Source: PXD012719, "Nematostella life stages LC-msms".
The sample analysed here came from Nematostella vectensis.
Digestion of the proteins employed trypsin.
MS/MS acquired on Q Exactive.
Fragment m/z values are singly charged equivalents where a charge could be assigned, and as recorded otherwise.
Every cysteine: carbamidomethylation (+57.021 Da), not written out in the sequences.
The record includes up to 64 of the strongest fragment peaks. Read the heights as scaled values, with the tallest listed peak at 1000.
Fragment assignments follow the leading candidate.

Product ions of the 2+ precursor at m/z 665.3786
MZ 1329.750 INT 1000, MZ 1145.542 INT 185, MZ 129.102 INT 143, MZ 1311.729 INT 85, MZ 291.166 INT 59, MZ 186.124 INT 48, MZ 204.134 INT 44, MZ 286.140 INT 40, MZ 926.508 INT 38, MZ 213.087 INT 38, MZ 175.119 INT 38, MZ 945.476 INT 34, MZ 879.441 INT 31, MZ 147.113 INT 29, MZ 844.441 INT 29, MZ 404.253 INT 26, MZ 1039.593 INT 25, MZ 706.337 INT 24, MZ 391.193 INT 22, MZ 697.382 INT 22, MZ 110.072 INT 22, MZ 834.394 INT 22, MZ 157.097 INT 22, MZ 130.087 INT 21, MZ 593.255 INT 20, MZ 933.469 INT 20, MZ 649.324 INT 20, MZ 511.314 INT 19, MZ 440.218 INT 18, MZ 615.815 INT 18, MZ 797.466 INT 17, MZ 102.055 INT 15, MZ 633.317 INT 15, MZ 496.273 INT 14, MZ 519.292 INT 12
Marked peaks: y1 = 147.113, y2 = 204.134, y3 = 291.166, y4 = 404.253, b7 = 797.466, b8 = 926.508, b9 = 1039.593, y1-18 = 129.102, y1-17 = 130.087, y2-18 = 186.124, prec = 1329.750, immonium E = 102.055
Match: KRDANIVELSGK
Estimated confidence: 90%
Also possible: nothing close
Formula: C56H100N18O19
Theoretical neutral mass: 1328.7412 Da
Precursor error: +1.1 ppm
Explained intensity: 66%
Cleavages seen: 5 of 11
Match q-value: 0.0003
From protein: Myosin motor domain-containing protein (NEMVEDRAFT_v1g60683, A7RUF8)
Position in protein: 364-375
Measured neutral mass: 1328.743 Da